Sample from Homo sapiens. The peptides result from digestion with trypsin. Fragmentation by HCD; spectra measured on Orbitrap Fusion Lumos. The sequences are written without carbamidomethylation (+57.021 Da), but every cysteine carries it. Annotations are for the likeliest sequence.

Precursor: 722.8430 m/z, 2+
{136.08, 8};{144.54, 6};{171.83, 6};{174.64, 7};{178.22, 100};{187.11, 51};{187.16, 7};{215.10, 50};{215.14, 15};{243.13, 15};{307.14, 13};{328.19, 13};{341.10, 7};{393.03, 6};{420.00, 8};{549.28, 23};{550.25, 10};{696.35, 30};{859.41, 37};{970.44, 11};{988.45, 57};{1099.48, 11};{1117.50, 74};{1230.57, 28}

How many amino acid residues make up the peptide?
The peptide has 10 residues.

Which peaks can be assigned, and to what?
307.14 (y2); 549.28 (y3); 696.35 (y4); 859.41 (y5); 988.45 (y6); 1117.50 (y7); 1230.57 (y8); 215.10 (b2); 328.19 (b3); 970.44 (y6-H2O); 1099.48 (y7-H2O); 550.25 (y7-H2O++); 187.11 (a2); 215.14 (internal IE-CO); 243.13 (internal IE); 136.08 (imm(Y))

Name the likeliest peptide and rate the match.
* DVIEEYFK(gg)CK [firm]